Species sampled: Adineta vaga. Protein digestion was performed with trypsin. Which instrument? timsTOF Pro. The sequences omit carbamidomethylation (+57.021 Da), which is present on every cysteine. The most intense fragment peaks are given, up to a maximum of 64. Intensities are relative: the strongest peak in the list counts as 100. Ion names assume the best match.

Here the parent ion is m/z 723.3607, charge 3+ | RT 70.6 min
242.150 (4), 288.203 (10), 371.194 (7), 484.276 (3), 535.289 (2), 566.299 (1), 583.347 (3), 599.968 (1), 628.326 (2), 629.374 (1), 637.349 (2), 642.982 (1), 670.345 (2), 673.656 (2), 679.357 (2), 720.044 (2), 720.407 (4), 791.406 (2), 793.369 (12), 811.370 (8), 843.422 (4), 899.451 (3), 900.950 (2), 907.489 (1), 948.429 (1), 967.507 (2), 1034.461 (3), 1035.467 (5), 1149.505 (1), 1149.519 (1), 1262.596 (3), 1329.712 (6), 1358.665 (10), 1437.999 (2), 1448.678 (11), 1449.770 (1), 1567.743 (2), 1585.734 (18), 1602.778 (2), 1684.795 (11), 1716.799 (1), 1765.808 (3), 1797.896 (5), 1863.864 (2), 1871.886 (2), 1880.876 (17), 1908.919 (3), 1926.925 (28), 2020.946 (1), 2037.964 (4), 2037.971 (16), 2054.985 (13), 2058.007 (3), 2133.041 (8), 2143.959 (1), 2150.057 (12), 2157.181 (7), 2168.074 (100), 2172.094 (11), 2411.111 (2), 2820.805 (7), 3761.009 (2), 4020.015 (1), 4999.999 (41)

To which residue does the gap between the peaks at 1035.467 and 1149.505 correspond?
The gap equals 114.038 and corresponds to asparagine (N), which has a residue mass of 114.043.

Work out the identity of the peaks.
288.203 is y2 +IR, 566.299 is y4 +YD, 811.370 is y6 +MN, 948.429 is y7 +H, 1035.467 is y8 +S, 1149.505 is y9 +N, 1262.596 is y10 +I, 1448.678 is y11 +W, 1585.734 is y12 +H, 793.369 is y12^2, 1684.795 is y13 +V, 1797.896 is y14 +L, 899.451 is y14^2, 599.968 is y14^3, 1926.925 is y15 +E, 642.982 is y15^3, 2054.985 is y16 +Q, 242.150 is b2 +LQ, 371.194 is b3 +E, 484.276 is b4 +L, 583.347 is b5 +V, 720.407 is b6 +H, 679.357 is b11^2, 1602.778 is b13 +MN, 1880.876 is b15 +YD, 1567.743 is y12-H2O, 1908.919 is y15-H2O, 2037.964 is y16-NH3, 670.345 is b11-H2O^2, 1863.864 is b15-NH3, 2168.074 is precursor

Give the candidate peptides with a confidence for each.
LQELVHWINSHMNYDIR, 99%